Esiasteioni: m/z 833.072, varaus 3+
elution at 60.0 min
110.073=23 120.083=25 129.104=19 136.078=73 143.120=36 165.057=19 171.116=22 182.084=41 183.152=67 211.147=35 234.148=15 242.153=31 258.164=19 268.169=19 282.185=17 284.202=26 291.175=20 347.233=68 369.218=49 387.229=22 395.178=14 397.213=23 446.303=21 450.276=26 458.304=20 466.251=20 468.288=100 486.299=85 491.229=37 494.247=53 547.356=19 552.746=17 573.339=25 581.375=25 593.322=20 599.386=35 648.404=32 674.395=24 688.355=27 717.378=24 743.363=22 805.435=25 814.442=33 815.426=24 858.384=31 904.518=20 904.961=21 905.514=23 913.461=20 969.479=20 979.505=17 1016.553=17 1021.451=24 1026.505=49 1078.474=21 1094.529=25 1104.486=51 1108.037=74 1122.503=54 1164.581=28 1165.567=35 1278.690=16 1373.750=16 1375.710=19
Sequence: NTFSHGVDYTPIADFDLLHTAY
Confidence: 90%
Lower-ranked matches: nothing close
Monoisotopic mass: 2496.1598 Da
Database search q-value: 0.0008
Source protein: Purine nucleoside phosphorylase DeoD-type (deoD, A0A1D2K8X1)
Protein's organism: Brochothrix thermosphacta
Observed mass: 2496.194 Da
Fragment matches: immonium H (110.073), immonium F (120.083), immonium Y (136.078), y1 (182.084), int. PIA (282.185), int. PIAD (397.213), y4 (491.229), b10-H2O²⁺ (552.746), y12²⁺ (688.355), b7 (743.363), b8 (858.384), y8 (979.505), b9 (1021.451), y9 (1094.529), b10-H2O (1104.486), b10 (1122.503), y10 (1165.567), y12 (1375.710)

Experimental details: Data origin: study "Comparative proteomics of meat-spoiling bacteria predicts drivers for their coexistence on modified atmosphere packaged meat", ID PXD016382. Conditions of this sample: material: bacterial cells; medium: meat simulation medium; time: exponential growth phase. The peptides result from digestion with trypsin. The peptide ions were fragmented by HCD; the mass spectrometer was Q Exactive HF-X.